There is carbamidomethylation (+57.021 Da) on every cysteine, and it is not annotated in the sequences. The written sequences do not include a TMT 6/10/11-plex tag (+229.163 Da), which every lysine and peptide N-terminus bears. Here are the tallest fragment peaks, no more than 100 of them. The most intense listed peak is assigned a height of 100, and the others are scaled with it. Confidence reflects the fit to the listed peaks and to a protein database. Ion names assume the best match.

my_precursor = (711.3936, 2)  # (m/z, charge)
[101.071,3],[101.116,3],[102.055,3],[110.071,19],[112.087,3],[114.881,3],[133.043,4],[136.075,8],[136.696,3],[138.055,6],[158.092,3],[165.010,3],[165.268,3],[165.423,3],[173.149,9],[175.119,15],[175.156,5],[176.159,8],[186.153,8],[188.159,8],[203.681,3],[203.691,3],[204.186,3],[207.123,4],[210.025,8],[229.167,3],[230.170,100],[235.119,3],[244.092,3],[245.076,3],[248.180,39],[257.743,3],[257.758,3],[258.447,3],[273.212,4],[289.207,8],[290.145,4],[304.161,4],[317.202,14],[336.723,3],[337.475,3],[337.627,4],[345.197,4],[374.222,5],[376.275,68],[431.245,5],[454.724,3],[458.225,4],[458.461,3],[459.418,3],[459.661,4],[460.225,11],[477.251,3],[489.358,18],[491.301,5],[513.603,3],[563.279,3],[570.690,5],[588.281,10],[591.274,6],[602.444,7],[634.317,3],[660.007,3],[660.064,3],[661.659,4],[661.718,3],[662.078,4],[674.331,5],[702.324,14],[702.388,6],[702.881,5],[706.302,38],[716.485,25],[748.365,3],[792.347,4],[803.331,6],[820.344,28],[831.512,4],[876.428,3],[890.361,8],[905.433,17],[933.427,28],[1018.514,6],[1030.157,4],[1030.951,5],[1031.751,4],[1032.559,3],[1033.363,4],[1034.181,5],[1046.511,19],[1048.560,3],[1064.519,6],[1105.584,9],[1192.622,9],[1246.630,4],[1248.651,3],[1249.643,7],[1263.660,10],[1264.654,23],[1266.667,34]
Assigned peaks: [(133.043, "imm(C(cam))"), (230.170, "whole tag"), (289.207, "a1"), (317.202, "b1"), (374.222, "b2"), (376.275, "y1"), (431.245, "b3"), (489.358, "y2"), (563.279, "a4"), (591.274, "b4"), (602.444, "y3"), (702.388, "precursor-H2O++"), (702.881, "precursor-NH3++"), (706.302, "b5"), (716.485, "y4"), (792.347, "a6"), (820.344, "b6"), (831.512, "y5"), (905.433, "a7"), (933.427, "b7"), (1018.514, "a8"), (1046.511, "b8"), (1048.560, "y7"), (1105.584, "y8")]
Call: SGGCDNLIK (confidence 99%)
Modifications: only the fixed ones
Molecular formula: C54[13C]8H106N14[15N]2O19S
Precursor error: -1.7 ppm
Backbone bonds with an ion: 8 of 8
Organism: Mus musculus
Neutral mass: 1420.773 Da
Order not fixed by the main ion series: none

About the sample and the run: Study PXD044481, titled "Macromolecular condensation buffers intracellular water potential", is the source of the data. The sample was taken from Mus musculus. Sample conditions: material: primary lung fibroblasts; tmt channels: control, hypoosmotic, hyperosmotic, low temperature, high temperature (duplicates) mixed in one run. Digest: trypsin. The instrument was Q Exactive, and the fragmentation method was HCD.